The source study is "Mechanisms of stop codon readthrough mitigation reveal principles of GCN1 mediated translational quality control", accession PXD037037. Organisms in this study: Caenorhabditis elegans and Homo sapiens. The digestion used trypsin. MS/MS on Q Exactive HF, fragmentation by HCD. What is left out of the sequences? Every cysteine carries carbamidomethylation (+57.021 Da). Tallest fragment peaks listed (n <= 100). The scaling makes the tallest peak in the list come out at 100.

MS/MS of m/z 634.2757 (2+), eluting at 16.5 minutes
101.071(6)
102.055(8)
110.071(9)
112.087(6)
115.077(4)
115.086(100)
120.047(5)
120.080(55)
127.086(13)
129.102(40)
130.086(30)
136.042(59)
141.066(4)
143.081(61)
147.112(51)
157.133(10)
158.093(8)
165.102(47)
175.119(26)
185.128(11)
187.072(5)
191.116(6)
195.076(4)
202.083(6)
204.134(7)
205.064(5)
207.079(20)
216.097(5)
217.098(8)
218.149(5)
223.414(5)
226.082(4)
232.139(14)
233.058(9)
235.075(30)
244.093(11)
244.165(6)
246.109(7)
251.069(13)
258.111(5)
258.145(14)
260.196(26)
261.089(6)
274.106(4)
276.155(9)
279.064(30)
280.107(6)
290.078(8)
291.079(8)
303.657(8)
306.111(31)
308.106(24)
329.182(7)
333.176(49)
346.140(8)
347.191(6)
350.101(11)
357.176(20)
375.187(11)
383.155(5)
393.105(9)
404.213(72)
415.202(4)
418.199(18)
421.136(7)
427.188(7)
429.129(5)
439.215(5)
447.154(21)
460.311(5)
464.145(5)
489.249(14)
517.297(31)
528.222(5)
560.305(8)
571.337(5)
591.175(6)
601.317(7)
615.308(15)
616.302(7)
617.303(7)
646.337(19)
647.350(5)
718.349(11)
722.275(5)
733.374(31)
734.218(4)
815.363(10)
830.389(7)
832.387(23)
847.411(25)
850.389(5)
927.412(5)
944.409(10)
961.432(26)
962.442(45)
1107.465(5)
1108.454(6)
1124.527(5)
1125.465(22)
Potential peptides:
- AAM(diox)DNSEIAGEK, high, 90%
Chemical formula: C49H82N14O23S
Bond coverage: 10 of 11
Source protein: MICOS complex subunit MIC60 (IMMT, Q16891)
Organism: Homo sapiens
Identified fragments: E immonium at 102.055; a2+ at 115.086; y1-H2O+ at 129.102; y1-NH3+ at 130.086; b2+ at 143.081; y1+ at 147.112; int(IA-CO) at 157.133; int(IA) at 185.128; int(GE) at 187.072; int(NS) at 202.083; int(AM(diox)-CO) at 207.079; int(AM(diox)) at 235.075; int(M(diox)D-CO) at 251.069; y2-H2O+ at 258.145; y2+ at 276.155; int(M(diox)D) at 279.064; b3+ at 306.111; y3+ at 333.176; int(AM(diox)D) at 350.101; int(M(diox)DN) at 393.105; y4+ at 404.213; y8-H2O++ at 415.202; b4+ at 421.136; int(AM(diox)DN) at 464.145; y5+ at 517.297; y6+ at 646.337; y7+ at 733.374; y8-NH3+ at 830.389; y8+ at 847.411; y9+ at 962.442; y10-H2O+ at 1107.465; y10-NH3+ at 1108.454; y10+ at 1125.465